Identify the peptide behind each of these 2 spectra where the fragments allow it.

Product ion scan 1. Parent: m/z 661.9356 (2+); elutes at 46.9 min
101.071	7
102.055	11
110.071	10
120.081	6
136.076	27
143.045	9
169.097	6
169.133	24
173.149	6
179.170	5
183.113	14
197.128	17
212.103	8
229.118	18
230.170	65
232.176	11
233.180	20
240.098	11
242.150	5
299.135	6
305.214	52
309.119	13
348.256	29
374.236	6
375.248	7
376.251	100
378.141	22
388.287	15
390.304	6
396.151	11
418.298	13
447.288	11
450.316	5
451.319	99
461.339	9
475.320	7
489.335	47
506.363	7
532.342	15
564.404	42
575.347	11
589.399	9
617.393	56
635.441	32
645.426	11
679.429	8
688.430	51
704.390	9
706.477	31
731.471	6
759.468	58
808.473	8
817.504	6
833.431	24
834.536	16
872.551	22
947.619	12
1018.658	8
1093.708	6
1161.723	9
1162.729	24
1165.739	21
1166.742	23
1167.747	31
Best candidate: (+304.21)-ALQAALK(+304.21) 45%; alternatively (+304.21)-AIQAAIK(+304.21) 45%; alternatively (+304.21)-ALAQALK(+304.21) 5%
Assigned peaks under the best match: Imm-Q 101.071; int LQ 242.150; whole tag 305.214; a1 348.256; b1 376.251; y1 451.319; a2 461.339; b2 489.335; y2 564.404; a3 589.399; b3 617.393; y3 635.441; b4 688.430; y4 706.477; a5 731.471; b5 759.468; y5-NH3 817.504; y5 834.536; b6 872.551; y6 947.619

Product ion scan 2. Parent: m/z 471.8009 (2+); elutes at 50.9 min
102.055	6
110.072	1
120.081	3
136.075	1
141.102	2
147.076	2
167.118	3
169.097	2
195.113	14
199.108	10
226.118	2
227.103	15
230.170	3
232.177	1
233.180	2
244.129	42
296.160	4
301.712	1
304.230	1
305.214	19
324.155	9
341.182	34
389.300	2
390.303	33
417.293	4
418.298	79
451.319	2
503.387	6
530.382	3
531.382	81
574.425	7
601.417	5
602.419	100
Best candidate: (+304.21)-LIAPGPA 40%; alternatively (+304.21)-ILAPGPA 40%
The I/L forms fit the peaks equally well.
Assigned peaks under the best match: y2-H2O 169.097; y3-H2O 226.118; y3 244.129; whole tag 305.214; y4 341.182; a1 390.303; b1 418.298; a2 503.387; b2 531.382; a3 574.425; b3 602.419

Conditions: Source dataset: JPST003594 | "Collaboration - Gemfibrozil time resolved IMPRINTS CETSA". The sample was sourced from Homo sapiens. The proteins were cleaved with trypsin. Spectra from Q Exactive, fragmentation method HCD.